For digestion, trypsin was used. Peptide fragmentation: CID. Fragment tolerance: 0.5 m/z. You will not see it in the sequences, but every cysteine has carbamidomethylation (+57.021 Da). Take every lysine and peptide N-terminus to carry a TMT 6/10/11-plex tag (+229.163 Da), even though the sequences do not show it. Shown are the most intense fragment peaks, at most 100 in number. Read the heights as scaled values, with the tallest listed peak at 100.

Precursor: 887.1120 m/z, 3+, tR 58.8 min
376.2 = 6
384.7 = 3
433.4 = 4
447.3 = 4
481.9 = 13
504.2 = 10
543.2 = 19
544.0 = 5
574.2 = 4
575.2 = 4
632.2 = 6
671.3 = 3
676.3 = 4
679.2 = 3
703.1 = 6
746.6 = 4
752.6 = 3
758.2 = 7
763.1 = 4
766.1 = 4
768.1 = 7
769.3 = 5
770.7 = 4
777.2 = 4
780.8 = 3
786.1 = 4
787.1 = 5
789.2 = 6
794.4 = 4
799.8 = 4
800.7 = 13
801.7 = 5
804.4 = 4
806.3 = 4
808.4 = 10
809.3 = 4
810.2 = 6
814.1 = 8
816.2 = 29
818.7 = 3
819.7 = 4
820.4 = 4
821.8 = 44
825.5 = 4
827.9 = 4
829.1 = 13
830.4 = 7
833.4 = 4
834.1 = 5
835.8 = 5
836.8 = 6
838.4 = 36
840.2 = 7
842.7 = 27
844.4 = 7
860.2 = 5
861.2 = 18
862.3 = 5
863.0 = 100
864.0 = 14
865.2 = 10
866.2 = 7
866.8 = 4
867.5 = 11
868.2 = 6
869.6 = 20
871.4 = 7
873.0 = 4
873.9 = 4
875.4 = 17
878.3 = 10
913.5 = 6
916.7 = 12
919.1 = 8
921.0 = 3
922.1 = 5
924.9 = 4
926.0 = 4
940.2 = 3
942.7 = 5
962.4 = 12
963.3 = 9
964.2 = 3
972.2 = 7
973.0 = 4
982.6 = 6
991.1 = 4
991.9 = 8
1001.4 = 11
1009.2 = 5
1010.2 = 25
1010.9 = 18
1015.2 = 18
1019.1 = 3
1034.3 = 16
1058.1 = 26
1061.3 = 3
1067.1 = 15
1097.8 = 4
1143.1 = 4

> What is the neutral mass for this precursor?
The value is 2658.314 Da, the product of (m/z − 1.00728) and 3.

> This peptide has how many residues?
It has 20 residues.

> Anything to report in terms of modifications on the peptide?
Yes, specifically phosphorylation on S3.

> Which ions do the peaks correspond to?
mz,ion
376.2,y1
481.9,y7^2
543.2,b3-H3PO4
544.0,b3-H3PO4 M+1
800.7,b13-H3PO4^2
962.4,y7
963.3,y7 M+1
1010.2,y17^2

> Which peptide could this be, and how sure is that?
  DES(ph)PPPSPPPSYHPPPPPTK [90%]